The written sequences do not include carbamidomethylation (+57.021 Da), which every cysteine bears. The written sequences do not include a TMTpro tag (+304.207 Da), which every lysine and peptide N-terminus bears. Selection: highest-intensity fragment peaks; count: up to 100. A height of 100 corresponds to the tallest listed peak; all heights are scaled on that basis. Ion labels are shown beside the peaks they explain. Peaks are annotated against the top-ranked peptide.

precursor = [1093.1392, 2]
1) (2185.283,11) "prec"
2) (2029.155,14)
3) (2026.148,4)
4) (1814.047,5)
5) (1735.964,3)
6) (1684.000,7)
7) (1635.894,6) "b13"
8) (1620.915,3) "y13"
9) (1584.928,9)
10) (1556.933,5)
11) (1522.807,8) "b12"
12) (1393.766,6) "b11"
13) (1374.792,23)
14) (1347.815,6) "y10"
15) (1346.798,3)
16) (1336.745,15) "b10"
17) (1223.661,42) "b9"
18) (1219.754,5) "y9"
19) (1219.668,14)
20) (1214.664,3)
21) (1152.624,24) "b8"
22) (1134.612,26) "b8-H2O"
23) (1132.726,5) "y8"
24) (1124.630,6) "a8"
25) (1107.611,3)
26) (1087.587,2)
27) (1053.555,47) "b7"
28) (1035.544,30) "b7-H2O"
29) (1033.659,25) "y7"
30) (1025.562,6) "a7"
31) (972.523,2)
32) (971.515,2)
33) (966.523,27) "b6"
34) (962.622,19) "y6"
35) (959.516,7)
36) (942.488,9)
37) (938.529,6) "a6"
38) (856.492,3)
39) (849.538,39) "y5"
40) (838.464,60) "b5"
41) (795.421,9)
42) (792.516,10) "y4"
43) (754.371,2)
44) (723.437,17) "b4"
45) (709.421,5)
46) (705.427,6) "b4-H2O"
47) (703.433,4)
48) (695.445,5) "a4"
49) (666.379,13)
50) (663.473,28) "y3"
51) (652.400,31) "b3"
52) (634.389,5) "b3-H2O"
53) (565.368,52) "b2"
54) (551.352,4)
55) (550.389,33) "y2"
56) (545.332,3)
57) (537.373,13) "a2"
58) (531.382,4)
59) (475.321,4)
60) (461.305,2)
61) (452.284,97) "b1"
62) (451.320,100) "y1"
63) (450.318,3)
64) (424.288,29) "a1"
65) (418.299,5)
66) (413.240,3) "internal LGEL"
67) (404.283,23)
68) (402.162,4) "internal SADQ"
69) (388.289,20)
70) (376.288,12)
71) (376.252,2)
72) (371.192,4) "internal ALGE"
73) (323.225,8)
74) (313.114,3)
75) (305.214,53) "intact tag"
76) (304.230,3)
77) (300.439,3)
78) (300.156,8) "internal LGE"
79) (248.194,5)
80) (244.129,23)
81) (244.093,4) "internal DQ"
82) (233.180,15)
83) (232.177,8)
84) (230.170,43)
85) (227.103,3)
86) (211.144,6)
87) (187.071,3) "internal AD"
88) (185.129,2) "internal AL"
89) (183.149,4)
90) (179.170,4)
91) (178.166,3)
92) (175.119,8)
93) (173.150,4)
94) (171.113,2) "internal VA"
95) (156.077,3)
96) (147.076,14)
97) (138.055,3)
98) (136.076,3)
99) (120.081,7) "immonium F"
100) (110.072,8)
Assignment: FISADQSVALGELVK - very high
Theoretical neutral mass: 2184.2651 Da | Mass error: -0.6 ppm | Intensity explained: 70% | Backbone bonds with an ion: 14 of 14 | Taxon: Homo sapiens

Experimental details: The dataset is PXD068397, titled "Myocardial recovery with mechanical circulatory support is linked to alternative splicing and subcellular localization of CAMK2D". The sample was prepared from Homo sapiens. Protein cleavage by trypsin. Acquisition instrument: Q Exactive HF-X. Multiply charged fragments may be listed at their singly charged m/z, since the data were charge-deconvoluted.